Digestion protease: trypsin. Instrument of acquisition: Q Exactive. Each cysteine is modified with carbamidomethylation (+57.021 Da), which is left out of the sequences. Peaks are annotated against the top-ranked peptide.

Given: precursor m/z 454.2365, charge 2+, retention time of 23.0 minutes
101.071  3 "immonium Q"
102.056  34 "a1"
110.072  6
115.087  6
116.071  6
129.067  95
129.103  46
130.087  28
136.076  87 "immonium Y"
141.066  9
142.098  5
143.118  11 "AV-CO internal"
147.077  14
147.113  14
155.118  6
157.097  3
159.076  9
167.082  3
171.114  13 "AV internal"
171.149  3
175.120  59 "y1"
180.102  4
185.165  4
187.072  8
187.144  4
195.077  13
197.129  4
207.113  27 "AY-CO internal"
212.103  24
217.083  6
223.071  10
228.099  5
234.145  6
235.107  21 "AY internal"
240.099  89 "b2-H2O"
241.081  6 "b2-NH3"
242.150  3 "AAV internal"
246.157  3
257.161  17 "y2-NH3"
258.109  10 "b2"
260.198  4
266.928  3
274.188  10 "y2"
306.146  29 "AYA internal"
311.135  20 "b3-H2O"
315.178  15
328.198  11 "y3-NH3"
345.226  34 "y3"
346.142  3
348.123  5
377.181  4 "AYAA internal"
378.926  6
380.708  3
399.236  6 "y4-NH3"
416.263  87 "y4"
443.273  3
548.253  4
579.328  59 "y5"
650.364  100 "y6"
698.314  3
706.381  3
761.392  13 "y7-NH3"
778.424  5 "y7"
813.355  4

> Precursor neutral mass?
M = (m/z − 1.00728) × 2 = 906.458 Da.

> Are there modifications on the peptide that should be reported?
The answer is no.

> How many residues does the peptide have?
It contains 8 residues.

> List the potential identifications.
EQAYAAVR (near certain, 99%)